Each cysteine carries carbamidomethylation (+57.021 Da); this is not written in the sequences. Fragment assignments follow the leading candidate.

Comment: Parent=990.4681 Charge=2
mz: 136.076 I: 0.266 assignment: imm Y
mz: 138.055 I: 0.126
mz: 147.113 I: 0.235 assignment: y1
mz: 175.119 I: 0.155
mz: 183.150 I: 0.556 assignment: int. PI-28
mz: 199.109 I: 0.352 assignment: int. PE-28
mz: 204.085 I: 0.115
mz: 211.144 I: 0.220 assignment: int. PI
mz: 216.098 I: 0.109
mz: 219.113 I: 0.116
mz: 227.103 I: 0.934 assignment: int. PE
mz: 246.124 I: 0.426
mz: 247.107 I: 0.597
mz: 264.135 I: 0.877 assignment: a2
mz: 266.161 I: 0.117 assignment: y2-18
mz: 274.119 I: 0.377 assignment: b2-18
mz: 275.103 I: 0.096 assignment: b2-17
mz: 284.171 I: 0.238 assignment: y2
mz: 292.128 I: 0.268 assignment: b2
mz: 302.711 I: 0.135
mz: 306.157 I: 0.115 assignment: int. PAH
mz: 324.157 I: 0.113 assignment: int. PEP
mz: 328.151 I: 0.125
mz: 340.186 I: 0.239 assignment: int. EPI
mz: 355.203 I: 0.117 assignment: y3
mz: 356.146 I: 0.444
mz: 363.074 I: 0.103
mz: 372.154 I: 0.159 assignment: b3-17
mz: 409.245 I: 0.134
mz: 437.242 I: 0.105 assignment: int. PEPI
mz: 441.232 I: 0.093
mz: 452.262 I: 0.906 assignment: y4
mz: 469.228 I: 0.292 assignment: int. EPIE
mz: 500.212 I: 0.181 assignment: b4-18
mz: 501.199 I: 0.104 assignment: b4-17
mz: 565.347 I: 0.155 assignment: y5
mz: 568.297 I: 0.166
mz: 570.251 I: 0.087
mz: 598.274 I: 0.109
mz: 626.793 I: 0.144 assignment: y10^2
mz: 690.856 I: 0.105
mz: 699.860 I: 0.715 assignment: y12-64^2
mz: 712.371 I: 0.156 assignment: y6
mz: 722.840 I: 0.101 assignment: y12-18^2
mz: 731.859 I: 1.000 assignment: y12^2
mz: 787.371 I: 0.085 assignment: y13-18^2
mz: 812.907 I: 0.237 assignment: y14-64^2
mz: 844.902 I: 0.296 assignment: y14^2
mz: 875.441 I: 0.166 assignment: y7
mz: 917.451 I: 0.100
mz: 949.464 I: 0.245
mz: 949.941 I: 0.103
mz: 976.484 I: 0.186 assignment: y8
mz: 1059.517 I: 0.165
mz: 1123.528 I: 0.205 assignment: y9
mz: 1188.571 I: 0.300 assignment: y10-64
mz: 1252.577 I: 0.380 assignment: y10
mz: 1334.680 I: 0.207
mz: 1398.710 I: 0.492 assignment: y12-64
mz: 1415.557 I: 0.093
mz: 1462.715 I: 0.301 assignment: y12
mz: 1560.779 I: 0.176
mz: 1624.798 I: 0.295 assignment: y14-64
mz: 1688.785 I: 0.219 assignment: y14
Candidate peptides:
1) QYPEPIEM(ox)TYM(ox)LPAHK [very high, 99%]
Molecular formula: C89H134N20O27S2; Monoisotopic mass: 1978.9169 Da; Explained intensity: 74%; Bonds covered: 12 of 15; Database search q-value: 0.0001; Organism: Caenorhabditis elegans

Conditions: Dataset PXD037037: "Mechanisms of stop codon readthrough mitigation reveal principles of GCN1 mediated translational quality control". The study covers Caenorhabditis elegans and Homo sapiens. Protease: trypsin. The fragmentation method was HCD, and the measurements were made on Q Exactive HF.